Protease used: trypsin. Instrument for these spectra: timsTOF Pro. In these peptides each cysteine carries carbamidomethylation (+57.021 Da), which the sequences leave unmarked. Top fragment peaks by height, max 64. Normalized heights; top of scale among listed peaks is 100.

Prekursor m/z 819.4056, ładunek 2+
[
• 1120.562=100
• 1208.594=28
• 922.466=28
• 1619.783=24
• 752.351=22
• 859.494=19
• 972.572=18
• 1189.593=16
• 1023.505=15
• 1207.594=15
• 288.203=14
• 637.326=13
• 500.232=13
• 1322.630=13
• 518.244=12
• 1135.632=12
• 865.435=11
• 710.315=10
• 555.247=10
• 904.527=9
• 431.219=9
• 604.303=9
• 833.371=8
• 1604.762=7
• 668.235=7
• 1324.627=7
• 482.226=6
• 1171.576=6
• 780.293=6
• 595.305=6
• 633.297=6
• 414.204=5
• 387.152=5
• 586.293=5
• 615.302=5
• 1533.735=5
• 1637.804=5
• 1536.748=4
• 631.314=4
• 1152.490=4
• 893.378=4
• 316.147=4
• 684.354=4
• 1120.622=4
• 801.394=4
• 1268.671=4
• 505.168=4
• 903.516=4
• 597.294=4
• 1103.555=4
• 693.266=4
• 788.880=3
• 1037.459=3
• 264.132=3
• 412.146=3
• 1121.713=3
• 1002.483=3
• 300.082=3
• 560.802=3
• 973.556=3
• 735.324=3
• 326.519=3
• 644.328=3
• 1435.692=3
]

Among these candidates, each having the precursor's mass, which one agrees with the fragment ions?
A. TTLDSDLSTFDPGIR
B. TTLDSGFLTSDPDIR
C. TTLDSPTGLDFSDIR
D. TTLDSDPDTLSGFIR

The peptide is TTLDSPTGLDFSDIR (C).

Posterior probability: 99%
Fragment ions:
| m/z | ion |
|---|---|
| 288.203 | y_2 |
| 637.326 | y_5 |
| 752.351 | y_6 |
| 865.435 | y_7 |
| 922.466 | y_8 |
| 1023.505 | y_9 |
| 1120.562 | y_10 |
| 1207.594 | y_11 |
| 604.303 | y_11^2+ |
| 1322.630 | y_12 |
| 1435.692 | y_13 |
| 1536.748 | y_14 |
| 431.219 | b_4 |
| 518.244 | b_5 |
| 615.302 | b_6 |
| 735.324 | y_6-NH3 |
| 1103.555 | y_10-NH3 |
| 1189.593 | y_11-H2O |
| 595.305 | y_11-H2O^2+ |
| 500.232 | b_5-H2O |
| 597.294 | b_6-H2O |
| 1637.804 | precursor |
| 316.147 | int LDS |
Probable second peptide in the scan: GSNDMYLSQVAEVVK/2 at m/z 820.40, with b_5 505.168, b_6 668.235, y_9 972.572, y_10 1135.632